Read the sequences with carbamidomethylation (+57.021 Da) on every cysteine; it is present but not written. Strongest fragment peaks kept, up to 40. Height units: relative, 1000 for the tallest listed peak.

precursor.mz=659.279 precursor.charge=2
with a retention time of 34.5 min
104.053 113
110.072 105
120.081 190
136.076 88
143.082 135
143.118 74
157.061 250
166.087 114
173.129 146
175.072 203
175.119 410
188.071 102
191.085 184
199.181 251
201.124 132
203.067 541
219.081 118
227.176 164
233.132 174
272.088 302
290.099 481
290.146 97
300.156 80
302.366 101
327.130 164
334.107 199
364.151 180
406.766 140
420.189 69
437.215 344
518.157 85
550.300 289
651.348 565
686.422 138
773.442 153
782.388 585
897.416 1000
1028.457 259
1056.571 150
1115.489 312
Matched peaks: 175.119 y1; 290.146 y2; 437.215 y3; 550.300 y4; 651.348 y5; 782.388 y6; 897.416 y7; 1028.457 y8; 1115.489 y9; 203.067 b2; 290.099 b3; 420.189 y3-NH3; 272.088 b3-H2O; 518.157 b5-H2O; 175.072 a2; 191.085 internal SM-CO; 219.081 internal SM; 334.107 internal DSM; 104.053 immonium M; 120.081 immonium F
Matches:
  SDSMDMTIFDR, 99%
Mods: none
Monoisotopic mass: 1316.5377 Da
Matched intensity: 69%
Bonds covered: 9 of 10
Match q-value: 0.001
Source protein: Lpg1803 family Dot/Icm T4SS effector (JBJ86_07930, A0A133X5K9)
Protein's organism: Legionella pneumophila

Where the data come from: Sampled organism(s): Legionella pneumophila. The protein sample was treated with trypsin for digestion. Peptides were fragmented with HCD and the spectra were recorded on Q Exactive.